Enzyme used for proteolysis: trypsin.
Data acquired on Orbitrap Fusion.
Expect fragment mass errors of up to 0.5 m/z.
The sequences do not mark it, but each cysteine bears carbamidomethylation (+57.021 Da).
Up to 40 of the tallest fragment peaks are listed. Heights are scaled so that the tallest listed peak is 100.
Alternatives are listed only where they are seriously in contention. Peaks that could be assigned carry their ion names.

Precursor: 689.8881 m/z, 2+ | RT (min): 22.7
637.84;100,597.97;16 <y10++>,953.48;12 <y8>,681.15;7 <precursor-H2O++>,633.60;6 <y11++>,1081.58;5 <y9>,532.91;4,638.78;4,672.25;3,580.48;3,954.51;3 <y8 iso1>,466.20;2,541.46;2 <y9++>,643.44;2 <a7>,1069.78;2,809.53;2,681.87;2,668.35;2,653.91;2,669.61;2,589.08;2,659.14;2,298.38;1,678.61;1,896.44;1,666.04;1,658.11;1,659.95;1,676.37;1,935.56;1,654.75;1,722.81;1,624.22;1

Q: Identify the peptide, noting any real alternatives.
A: IALQGSTEIYKR (99%)

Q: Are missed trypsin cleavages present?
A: 1, located after K11.

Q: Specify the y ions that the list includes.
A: y8, y9, y10 and y11.

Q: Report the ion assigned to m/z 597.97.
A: m/z 597.97 corresponds to y10++, i.e. the last 10 residues (LQGSTEIYKR), charge 2+.

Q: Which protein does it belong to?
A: ABC transporter substrate-binding protein (PTZ04_10060, A0ABT5URK6), residues 385 to 396; it is shared, with other genes numbering 2.